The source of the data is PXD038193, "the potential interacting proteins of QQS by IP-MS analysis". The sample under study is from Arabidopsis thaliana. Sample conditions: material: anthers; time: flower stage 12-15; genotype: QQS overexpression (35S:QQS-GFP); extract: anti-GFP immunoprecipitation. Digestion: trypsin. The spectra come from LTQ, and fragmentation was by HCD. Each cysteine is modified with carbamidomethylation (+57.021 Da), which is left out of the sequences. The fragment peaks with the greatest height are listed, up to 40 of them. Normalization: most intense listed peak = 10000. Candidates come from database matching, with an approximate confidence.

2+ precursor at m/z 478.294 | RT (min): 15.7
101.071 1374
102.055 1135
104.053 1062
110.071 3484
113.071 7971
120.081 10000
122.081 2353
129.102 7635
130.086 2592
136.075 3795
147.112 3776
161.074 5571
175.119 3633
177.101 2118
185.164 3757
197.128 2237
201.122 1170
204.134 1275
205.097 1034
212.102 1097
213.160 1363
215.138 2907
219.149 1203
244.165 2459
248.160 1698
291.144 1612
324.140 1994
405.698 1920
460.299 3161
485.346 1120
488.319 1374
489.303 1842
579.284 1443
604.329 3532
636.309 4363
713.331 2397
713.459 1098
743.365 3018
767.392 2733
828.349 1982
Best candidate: EIEVLKPK
Chance of being right: 90%
Explained intensity: 21% | Cleavages seen: 4 of 7 | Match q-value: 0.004 | Observed mass: 954.573 Da | Order not shown by the fragments: E1-I2, E3-V4, L5-K6
Labelled peaks: 102.055 (a1) | 129.102 (y1-H2O) | 130.086 (y1-NH3) | 147.112 (y1) | 215.138 (a2) | 244.165 (y2) | 485.346 (y4) | 713.459 (y6)